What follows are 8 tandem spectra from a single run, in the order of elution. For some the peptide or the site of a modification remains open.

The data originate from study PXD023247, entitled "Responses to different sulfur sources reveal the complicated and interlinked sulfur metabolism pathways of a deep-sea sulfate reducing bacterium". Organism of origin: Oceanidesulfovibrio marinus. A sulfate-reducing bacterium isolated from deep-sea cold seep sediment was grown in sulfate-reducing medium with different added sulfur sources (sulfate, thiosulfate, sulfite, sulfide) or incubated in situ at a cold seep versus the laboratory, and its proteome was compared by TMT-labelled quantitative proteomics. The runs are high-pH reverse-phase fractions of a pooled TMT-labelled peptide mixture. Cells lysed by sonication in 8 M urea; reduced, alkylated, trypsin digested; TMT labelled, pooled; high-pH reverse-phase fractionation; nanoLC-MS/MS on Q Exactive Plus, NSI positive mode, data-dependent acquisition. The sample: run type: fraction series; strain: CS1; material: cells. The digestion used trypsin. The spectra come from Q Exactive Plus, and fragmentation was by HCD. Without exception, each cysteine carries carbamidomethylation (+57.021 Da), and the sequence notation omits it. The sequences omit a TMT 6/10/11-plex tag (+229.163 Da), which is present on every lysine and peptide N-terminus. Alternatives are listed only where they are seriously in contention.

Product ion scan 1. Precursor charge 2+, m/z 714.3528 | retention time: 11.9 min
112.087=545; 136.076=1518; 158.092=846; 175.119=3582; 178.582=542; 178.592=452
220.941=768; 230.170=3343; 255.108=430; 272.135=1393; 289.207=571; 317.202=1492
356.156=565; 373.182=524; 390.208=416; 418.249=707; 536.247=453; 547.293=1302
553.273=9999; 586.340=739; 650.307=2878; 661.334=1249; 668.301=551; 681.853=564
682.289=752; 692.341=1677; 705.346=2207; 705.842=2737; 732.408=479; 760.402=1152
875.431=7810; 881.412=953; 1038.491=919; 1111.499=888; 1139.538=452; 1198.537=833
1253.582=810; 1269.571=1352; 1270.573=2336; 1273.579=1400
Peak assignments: 112.087 is imm(R-NH3); 136.076 is imm(Y); 158.092 is y1-NH3; 175.119 is y1; 230.170 is whole tag; 272.135 is y2-NH3; 289.207 is a1; 317.202 is b1; 373.182 is y3-NH3; 390.208 is y3; 418.249 is b2; 536.247 is y4-NH3; 547.293 is b3; 553.273 is y4; 661.334 is b4; 668.301 is y5; 705.346 is parent-H2O^2; 705.842 is parent-NH3^2; 732.408 is a5; 760.402 is b5; 875.431 is b6; 881.412 is y7; 1038.491 is b7; 1111.499 is y9; 1139.538 is b8; 1253.582 is b9
Candidate sequences:
1. STENVDYTNR - almost certain, 99%
Elemental formula: C56[13C]4H95N16[15N]O23
Share of listed intensity explained: 75%
Bond coverage: 9 of 9
Termini: one end was not made by the enzyme

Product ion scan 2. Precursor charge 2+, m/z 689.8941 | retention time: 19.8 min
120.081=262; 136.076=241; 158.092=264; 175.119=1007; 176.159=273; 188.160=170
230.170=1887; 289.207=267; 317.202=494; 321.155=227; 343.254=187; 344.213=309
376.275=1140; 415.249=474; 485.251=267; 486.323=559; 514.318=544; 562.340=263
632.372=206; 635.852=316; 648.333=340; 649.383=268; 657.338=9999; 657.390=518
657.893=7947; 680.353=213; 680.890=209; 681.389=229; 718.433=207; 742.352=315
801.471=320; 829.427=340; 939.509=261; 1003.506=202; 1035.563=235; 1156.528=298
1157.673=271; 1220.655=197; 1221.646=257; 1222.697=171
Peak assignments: 230.170 is whole tag; 344.213 is b1; 376.275 is y1; 415.249 is b2; 486.323 is a3; 514.318 is b3; 562.340 is y3; 657.893 is parent-CH4SO^2; 680.890 is parent-H2O^2; 681.389 is parent-H2O^2 M+1; 718.433 is y5; 801.471 is y6-CH4SO; 939.509 is b8-CH4SO; 1003.506 is b8; 1035.563 is y8
Candidate sequences:
1. NAVM[Oxidation]GVADK - more likely than not, 75%

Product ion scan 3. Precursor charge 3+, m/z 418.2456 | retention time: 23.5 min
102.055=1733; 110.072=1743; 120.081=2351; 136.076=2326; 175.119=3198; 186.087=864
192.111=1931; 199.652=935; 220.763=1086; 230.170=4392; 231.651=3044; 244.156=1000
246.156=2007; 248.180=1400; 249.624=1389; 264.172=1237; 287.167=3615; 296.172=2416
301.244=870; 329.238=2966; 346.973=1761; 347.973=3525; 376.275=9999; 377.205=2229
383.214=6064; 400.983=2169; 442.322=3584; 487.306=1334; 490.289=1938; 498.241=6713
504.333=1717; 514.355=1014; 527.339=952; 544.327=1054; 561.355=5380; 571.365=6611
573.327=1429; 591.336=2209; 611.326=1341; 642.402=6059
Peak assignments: 102.055 is imm(E); 110.072 is imm(H); 175.119 is y1; 192.111 is y3^2; 230.170 is whole tag; 246.156 is y2; 249.624 is y4^2; 301.244 is a1; 329.238 is b1; 383.214 is y3; 442.322 is b2; 498.241 is y4; 571.365 is b3; 611.326 is y5; 642.402 is b4
Candidate sequences:
1. VIEALN[Deamidated]HAR - almost certain, 99%
Elemental formula: C52[13C]4H94N15[15N]O16
Share of listed intensity explained: 47%
Bond coverage: 8 of 8

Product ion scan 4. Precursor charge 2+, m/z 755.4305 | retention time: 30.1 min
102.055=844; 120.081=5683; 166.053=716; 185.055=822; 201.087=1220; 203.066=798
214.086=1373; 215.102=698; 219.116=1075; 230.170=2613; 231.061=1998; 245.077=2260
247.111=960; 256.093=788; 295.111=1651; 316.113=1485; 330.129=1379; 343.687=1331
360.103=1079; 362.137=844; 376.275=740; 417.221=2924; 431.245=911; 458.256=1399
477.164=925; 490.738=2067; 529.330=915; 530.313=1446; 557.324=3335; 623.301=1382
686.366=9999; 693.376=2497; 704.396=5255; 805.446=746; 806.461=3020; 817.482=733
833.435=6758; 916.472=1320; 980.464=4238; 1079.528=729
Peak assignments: 230.170 is whole tag; 376.275 is y1; 431.245 is b2; 530.313 is b3; 693.376 is b4; 704.396 is y4; 806.461 is b5; 817.482 is y5
Candidate sequences:
1. SNVYIPACK - almost certain, 99%
Elemental formula: C62[13C]8H114N14[15N]2O18S
Share of listed intensity explained: 21%
Bond coverage: 5 of 8
Termini: one end was not made by the enzyme

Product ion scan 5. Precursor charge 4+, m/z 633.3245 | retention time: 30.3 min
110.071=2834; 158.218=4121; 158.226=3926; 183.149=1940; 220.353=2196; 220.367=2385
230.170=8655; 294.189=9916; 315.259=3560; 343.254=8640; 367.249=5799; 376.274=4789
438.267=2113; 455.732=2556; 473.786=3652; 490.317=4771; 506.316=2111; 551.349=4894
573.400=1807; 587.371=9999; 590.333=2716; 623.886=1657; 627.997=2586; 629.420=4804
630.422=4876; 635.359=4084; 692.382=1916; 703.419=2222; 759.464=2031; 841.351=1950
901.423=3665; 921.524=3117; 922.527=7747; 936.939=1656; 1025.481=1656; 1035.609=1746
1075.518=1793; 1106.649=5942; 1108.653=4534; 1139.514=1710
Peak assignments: 110.071 is imm(H); 230.170 is whole tag; 294.189 is y4^2; 376.274 is y1; 490.317 is y3; 587.371 is y4; 901.423 is b14^2; 936.939 is b15^2
Candidate sequences:
1. TSYGTWIHGPNEDNAAPGGK - highly likely, 85%
Elemental formula: C106[13C]8H170N28[15N]2O35
Share of listed intensity explained: 30%
Bond coverage: 5 of 19
Termini: one end was not made by the enzyme

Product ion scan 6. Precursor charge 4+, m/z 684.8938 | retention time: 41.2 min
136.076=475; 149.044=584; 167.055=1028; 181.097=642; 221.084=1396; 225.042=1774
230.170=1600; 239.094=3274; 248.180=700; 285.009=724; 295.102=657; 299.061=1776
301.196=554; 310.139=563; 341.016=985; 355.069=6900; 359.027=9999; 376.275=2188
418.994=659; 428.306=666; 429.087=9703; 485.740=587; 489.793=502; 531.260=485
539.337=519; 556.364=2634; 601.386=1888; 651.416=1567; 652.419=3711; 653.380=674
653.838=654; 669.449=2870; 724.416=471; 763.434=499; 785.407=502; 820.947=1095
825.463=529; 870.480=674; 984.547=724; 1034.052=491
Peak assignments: 136.076 is imm(Y); 230.170 is whole tag; 376.275 is y1; 428.306 is b2; 539.337 is y2; 556.364 is b3; 652.419 is b4-NH3; 653.380 is y3; 669.449 is b4; 724.416 is y4; 763.434 is y9^2; 820.947 is y10^2; 825.463 is y5; 870.480 is y11^2; 1034.052 is y14^2
Candidate sequences:
1. VVQLPTEVDDEKVTANYK selected as M+1 - almost certain, 99%
Elemental formula: C114[13C]12H206N25[15N]3O38
Share of listed intensity explained: 28%
Bond coverage: 11 of 17

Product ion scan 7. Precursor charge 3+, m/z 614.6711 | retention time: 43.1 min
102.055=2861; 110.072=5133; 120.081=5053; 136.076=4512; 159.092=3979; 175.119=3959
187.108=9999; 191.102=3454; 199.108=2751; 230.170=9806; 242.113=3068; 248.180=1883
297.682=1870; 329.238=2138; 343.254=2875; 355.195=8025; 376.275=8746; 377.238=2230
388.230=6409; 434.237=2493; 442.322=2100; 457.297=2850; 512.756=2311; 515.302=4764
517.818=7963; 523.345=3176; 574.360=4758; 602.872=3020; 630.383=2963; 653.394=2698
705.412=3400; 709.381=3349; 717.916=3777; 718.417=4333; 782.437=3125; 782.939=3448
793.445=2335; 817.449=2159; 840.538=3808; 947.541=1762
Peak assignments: 102.055 is imm(E); 110.072 is imm(H); 120.081 is imm(F); 159.092 is imm(W); 230.170 is whole tag; 297.682 is b3^2; 355.195 is b4^2; 376.275 is y1; 457.297 is b2; 512.756 is b6^2; 523.345 is y2; 705.412 is y4; 709.381 is b4; 947.541 is y6
Candidate sequences:
1. NIHDWELE[Dehydrated]AFK - highly likely, 85%
Elemental formula: C81[13C]8H130N18[15N]2O22
Share of listed intensity explained: 39%
Bond coverage: 8 of 10

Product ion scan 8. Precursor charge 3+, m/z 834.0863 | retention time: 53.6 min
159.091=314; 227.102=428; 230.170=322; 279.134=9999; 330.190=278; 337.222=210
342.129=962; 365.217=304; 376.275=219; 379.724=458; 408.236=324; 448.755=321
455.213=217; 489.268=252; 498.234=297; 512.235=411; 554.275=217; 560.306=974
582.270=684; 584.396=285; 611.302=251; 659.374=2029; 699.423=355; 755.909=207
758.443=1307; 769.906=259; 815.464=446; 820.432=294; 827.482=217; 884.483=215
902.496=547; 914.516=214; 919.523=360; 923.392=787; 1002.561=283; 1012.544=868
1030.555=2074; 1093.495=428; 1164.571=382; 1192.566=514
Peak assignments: 227.102 is internal-PE; 230.170 is whole tag; 279.134 is y2; 342.129 is internal-PED; 365.217 is internal-PPGL; 455.213 is internal-PEDL; 489.268 is b3; 512.235 is internal-PEDLG; 560.306 is b4; 582.270 is internal-PPGLGC; 611.302 is internal-PEDLGV; 659.374 is b5; 758.443 is b6; 815.464 is b7; 884.483 is b8-H2O; 902.496 is b8; 1002.561 is a9; 1012.544 is b9-H2O; 1030.555 is b9
Candidate sequences:
1. GAMAVVGSQPPGLGCPEDLGVPY - highly likely, 90%
Elemental formula: C107[13C]4H175N26[15N]O34S2
Share of listed intensity explained: 76%
Bond coverage: 8 of 22
Termini: one end was not made by the enzyme